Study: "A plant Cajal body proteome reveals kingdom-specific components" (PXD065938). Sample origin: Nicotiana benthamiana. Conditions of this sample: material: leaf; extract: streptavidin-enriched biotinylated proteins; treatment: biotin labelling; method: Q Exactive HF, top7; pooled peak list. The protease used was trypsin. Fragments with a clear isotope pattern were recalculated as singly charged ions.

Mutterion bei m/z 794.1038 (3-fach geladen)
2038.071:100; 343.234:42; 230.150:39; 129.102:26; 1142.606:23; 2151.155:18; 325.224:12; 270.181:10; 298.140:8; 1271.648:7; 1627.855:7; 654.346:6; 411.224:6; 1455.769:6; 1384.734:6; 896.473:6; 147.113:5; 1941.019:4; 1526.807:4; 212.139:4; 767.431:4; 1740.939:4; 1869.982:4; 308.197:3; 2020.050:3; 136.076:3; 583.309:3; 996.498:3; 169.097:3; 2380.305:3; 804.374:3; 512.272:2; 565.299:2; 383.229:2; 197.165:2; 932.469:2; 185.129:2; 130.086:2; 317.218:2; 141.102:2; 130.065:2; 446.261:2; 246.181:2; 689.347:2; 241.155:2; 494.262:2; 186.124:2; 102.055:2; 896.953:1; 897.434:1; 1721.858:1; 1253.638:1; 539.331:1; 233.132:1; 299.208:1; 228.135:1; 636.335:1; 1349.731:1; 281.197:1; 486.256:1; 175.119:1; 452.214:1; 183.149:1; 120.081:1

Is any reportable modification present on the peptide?
No, none to report.

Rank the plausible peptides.
TKIPAEITAALEPIKDNEEAVK
Reliability: near certain, 99%
Close rivals: none

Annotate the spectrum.
y1 +K: 147.113
y2 +V: 246.181
y3 +A: 317.218
y4 +E: 446.261
y6 +NE: 689.347
y7 +D: 804.374
y8 +K: 932.469
y10 +PI: 1142.606
y11 +E: 1271.648
y12 +L: 1384.734
y13 +A: 1455.769
y14 +A: 1526.807
y15 +T: 1627.855
y16 +I: 1740.939
y17 +E: 1869.982
y18 +A: 1941.019
y19 +P: 2038.071
y20 +I: 2151.155
b2 +TK: 230.150
b3 +I: 343.234
y1-H2O: 129.102
y1-NH3: 130.086
y3-H2O: 299.208
y11-H2O: 1253.638
y19-H2O: 2020.050
b2-H2O: 212.139
b3-H2O: 325.224
precursor: 2380.305
internal-PA-CO: 141.102
internal-PA: 169.097
internal-AL: 185.129
internal-PAE: 298.140
internal-IPAE: 411.224
internal-PAEIT: 512.272
internal-PAEITA: 583.309
immonium E: 102.055

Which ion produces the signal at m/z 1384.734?
That peak, m/z 1384.734, is y12: the last 12 residues (LEPIKDNEEAVK), charge 1+.